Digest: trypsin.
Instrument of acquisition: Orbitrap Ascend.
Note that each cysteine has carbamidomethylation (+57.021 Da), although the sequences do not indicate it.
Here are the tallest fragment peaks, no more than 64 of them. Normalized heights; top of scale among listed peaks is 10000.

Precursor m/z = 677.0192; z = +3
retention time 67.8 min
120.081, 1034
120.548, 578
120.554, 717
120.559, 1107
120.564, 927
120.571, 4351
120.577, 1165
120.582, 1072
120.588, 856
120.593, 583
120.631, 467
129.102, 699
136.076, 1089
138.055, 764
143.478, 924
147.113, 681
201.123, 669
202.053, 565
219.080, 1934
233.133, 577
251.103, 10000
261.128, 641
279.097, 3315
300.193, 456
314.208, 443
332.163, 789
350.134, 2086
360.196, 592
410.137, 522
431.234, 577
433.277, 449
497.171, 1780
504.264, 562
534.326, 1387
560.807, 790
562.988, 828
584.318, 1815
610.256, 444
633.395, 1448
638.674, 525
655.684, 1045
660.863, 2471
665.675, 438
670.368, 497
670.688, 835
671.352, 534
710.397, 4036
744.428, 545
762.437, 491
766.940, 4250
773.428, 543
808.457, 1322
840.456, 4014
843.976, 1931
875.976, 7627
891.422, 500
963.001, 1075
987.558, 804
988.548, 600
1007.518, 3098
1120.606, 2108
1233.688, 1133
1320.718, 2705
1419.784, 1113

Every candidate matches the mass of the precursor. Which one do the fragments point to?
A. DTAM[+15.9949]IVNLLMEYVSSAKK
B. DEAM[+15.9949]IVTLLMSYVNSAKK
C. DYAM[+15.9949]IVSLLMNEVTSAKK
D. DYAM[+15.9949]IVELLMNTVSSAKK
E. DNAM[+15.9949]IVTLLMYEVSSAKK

Option C.

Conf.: 99%
Matched peaks: 129.102 [y1-H2O], 136.076 [imm Y], 147.113 [y1], 201.123 [internal-SL], 219.080 [internal-AM[+15.9949]], 233.133 [internal-M[+15.9949]I-CO], 251.103 [a2], 261.128 [internal-M[+15.9949]I], 279.097 [b2], 300.193 [internal-IVS], 314.208 [internal-SLL], 332.163 [internal-AM[+15.9949]I], 350.134 [b3], 360.196 [internal-M[+15.9949]IV], 431.234 [internal-AM[+15.9949]IV], 433.277 [y4], 497.171 [b4], 504.264 [y9²⁺], 534.326 [y5], 560.807 [y10²⁺], 584.318 [y16³⁺], 610.256 [b5], 633.395 [y6], 638.674 [y17³⁺], 655.684 [parent-CH4SO³⁺], 660.863 [y12²⁺], 710.397 [y13²⁺], 744.428 [y7-H2O], 762.437 [y7], 766.940 [y14²⁺], 808.457 [y15-CH4SO²⁺], 840.456 [y15²⁺], 843.976 [y16-CH4SO²⁺], 875.976 [y16²⁺], 891.422 [b8-H2O], 1007.518 [y9], 1120.606 [y10], 1233.688 [y11], 1320.718 [y12], 1419.784 [y13]